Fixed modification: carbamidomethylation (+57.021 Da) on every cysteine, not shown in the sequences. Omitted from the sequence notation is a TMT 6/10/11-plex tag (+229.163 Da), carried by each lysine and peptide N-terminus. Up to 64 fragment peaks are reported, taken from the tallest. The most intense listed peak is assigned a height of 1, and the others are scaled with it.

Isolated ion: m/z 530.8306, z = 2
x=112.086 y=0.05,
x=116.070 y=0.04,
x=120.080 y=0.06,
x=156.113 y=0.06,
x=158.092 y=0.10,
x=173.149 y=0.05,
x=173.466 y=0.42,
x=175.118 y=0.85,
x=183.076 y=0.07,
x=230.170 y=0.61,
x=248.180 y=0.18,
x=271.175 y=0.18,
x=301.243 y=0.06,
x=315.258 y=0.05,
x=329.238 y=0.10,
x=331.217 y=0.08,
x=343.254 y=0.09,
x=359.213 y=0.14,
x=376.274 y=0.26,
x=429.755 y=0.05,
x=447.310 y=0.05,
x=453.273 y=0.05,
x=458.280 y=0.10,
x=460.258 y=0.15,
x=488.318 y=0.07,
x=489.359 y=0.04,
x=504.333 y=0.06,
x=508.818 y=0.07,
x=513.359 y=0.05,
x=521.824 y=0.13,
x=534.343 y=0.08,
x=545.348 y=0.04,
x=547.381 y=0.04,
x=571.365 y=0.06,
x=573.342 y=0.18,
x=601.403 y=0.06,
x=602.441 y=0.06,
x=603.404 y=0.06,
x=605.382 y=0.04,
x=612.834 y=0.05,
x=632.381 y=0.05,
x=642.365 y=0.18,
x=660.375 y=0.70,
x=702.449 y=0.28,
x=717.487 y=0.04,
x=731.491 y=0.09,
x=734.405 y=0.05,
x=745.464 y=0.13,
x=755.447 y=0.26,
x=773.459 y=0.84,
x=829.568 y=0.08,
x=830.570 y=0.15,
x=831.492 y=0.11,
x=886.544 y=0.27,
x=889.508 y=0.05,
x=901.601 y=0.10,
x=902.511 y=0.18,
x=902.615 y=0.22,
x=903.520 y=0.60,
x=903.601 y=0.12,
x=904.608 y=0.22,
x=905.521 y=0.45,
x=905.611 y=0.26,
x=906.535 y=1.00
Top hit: ETISILR (low) / ETISLLR (low)
The sequence fits with Ile and with Leu.
Precursor neutral mass: 1059.647 Da
Marked peaks (first sequence):
- y1, 175.118
- b5, 773.459
- b4, 660.375
- tag ion, 230.170
- y6, 702.449
- b6, 886.544
- b5-H2O, 755.447
- b4-H2O, 642.365
- b3, 573.342
- y2-NH3, 271.175
- b2, 460.258
- b1, 359.213
- precursor-H2O^2, 521.824
- a5, 745.464
- y1-NH3, 158.092
- a1, 331.217
- y4, 488.318
- y5, 601.403
- a4, 632.381
- imm R-NH3, 112.086
- a3, 545.348

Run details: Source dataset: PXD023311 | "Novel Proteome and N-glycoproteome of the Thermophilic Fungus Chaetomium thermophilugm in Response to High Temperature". Sampled organism(s): Thermochaetoides thermophila. Enzyme: trypsin. Spectra were acquired by HCD fragmentation; the instrument was Q Exactive Plus.